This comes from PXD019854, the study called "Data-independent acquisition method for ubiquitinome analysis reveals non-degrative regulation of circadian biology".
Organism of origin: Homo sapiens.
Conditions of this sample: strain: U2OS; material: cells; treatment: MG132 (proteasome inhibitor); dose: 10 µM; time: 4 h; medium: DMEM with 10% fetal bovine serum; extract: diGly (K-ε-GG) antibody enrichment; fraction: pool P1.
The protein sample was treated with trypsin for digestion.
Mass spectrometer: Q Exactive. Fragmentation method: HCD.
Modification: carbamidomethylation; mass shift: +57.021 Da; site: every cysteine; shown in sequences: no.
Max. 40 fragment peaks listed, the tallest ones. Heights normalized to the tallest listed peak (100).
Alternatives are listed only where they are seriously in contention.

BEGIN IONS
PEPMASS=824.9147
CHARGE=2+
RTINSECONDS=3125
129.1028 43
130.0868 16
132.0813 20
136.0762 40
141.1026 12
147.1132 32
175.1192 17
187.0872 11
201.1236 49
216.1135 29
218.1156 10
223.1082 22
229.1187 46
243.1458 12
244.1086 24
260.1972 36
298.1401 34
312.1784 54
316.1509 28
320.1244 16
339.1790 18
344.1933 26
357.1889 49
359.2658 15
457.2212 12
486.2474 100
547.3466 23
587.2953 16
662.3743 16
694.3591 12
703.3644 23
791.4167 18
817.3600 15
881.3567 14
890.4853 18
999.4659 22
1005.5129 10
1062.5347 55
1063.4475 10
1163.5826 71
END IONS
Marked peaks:
| m/z | ion |
|---|---|
| 147.1132 | y1 +K |
| 260.1972 | y2 +L |
| 359.2658 | y3 +V |
| 547.3466 | y5 +ST |
| 662.3743 | y6 +D |
| 791.4167 | y7 +E |
| 890.4853 | y8 +V |
| 1005.5129 | y9 +D |
| 1062.5347 | y10 +G |
| 1163.5826 | y11 +T |
| 703.3644 | y12²⁺ +K[GG] |
| 244.1086 | b2 +GW |
| 486.2474 | b3 +K[GG] |
| 587.2953 | b4 +T |
| 129.1028 | y1-H2O |
| 130.0868 | y1-NH3 |
| 694.3591 | y12-H2O²⁺ |
| 216.1135 | a2 |
| 201.1236 | internal TV |
| 229.1187 | internal VE |
| 344.1933 | internal K[GG]T |
Possible identities:
  GWK[GG]TGDVEDSTVLK (very high, 99%)
Chemical formula: C71H113N19O26; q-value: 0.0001; Organism: Homo sapiens; Residues whose order the peaks leave open: G1-W2, S10-T11